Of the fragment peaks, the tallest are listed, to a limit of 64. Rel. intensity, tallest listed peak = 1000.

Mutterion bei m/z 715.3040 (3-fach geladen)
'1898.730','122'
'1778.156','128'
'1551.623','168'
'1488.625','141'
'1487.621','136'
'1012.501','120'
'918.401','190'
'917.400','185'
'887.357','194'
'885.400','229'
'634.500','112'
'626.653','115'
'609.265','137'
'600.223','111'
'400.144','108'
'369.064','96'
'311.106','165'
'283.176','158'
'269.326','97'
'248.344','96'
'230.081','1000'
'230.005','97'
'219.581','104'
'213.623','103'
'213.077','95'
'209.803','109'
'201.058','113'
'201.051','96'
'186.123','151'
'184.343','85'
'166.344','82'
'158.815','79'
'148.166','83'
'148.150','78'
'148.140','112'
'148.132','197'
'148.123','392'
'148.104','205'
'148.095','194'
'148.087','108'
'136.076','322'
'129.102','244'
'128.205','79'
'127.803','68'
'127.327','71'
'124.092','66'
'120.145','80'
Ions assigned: 609.265 is y5, 887.357 is y7 +YD, 1551.623 is y12, 917.400 is y15^2 +PGK, 311.106 is b2 +YM[+15.9949], 129.102 is y1-H2O, 1487.621 is y12-CH4SO, 885.400 is y15-CH4SO^2, 136.076 is imm. Y, 1488.625 is y12-CH4SO+i
First choice: YM[+15.9949]PGKPAWYM[+15.9949]YDSC[+57.0215]QSK (highly likely, 90%)
PTMs: oxidation on M2, oxidation on M10 and carbamidomethylation on C14
Theoretical neutral mass: 2142.8849 Da
Share of listed intensity explained: 27%
Backbone bonds with an ion: 4 of 16
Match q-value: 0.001
Measured neutral mass: 2142.890 Da
Order not fixed by the main ion series: Y1-M2, P3-K5, P6-M10, Y11-D12, S13-K17

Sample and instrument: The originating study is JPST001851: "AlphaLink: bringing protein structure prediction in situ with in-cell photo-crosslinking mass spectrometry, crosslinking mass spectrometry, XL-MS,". Source species: Escherichia coli. The proteins were cleaved with trypsin. Data acquired on Orbitrap Fusion Lumos.